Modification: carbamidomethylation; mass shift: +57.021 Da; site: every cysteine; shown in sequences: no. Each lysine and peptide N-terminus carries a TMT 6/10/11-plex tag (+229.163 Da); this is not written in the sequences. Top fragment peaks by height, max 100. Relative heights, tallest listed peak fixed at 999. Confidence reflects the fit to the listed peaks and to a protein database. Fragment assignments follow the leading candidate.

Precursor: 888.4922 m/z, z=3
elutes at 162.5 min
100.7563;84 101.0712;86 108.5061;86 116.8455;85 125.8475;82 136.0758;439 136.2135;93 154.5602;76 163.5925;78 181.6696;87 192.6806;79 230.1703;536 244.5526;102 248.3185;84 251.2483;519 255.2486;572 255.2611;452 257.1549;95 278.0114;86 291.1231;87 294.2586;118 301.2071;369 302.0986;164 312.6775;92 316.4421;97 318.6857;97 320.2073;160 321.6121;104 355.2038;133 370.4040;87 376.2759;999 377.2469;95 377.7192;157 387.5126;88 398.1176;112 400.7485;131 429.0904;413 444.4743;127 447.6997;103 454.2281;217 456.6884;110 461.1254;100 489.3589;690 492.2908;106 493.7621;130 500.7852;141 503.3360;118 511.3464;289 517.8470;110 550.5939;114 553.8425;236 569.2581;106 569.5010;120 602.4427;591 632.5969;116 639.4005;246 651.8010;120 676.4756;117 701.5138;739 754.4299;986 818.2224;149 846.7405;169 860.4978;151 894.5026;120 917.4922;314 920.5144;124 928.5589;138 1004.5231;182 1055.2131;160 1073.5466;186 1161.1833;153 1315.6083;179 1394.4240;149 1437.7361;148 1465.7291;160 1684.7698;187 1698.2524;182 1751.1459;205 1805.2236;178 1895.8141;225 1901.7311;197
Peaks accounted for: {"101.0712": "imm(Q)", "136.0758": "imm(Y)", "230.1703": "tag ion", "301.2071": "b1", "302.0986": "GDE internal", "376.2759": "y1", "454.2281": "PLQD internal", "489.3589": "y2", "511.3464": "b3", "602.4427": "y3", "639.4005": "b4", "701.5138": "y4", "754.4299": "b5", "917.4922": "b6", "1004.5231": "b7", "1073.5466": "b8-H2O"}
First choice: APLQDYSSVDSGLGDEVVLIK [confident, 99%]
Calculated monoisotopic mass: 2662.4471 Da
Precursor mass error: +2.9 ppm
Matched intensity: 42%
Cleavages seen: 10 of 20
Residues whose order the peaks leave open: P2-L3, S8-V17

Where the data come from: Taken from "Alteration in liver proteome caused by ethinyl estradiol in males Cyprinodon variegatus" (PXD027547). The biological source of the sample is Cyprinodon variegatus. Recorded for this sample: run type: fraction series; material: liver; sex: male; TMT mix: 5 ethinyl estradiol 100 ng/L pools and 5 solvent control (DMSO) pools; time: 7 days exposure. The digesting enzyme was trypsin. Instrument: LTQ Orbitrap Elite.